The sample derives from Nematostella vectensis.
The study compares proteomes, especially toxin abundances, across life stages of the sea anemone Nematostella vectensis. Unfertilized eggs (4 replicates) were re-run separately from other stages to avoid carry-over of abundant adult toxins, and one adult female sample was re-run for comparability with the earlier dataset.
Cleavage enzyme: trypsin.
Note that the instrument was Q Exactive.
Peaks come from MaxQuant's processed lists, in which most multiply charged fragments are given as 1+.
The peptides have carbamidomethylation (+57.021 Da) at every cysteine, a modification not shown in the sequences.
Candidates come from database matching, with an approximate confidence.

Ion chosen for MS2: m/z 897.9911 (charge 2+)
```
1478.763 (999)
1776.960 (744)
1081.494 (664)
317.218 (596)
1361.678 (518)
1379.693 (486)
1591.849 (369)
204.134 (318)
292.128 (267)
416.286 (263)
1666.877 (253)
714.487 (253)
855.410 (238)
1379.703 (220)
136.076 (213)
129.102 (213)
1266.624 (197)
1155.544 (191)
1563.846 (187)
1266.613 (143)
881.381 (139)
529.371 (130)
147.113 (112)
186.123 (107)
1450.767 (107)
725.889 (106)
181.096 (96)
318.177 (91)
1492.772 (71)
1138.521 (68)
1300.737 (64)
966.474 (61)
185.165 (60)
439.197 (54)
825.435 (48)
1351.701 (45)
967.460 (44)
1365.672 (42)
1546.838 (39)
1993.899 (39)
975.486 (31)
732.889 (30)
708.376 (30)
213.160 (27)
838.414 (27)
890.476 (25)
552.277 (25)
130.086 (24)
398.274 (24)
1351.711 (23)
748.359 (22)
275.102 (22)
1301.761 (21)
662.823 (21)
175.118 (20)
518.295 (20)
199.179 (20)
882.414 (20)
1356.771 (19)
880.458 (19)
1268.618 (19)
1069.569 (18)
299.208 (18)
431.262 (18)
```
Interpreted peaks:
- y1 +K, 147.113
- y2 +G, 204.134
- y3 +L, 317.218
- y4 +V, 416.286
- y5 +L, 529.371
- y7 +GK, 714.487
- b2 +YQ, 292.128
- b3 +F, 439.197
- b4 +L, 552.277
- b5 +R, 708.376
- b7 +EE, 966.474
- b8 +D, 1081.494
- b9 +G, 1138.521
- b10 +K, 1266.613
- b11 +L, 1379.693
- b12 +V, 1478.763
- b13 +L, 1591.849
- y1-H2O, 129.102
- y1-NH3, 130.086
- y2-H2O, 186.123
- y3-H2O, 299.208
- y4-H2O, 398.274
- b2-NH3, 275.102
- b11-H2O, 1361.678
- a11, 1351.701
- a12, 1450.767
- a13, 1563.846
- LV-CO internal, 185.165
- LV internal, 213.160
- Y immonium, 136.076
First choice: YQFLREEDGKLVLGK
Confidence: very high
Molecular formula: C82H131N21O24
Bond coverage: 12 of 14
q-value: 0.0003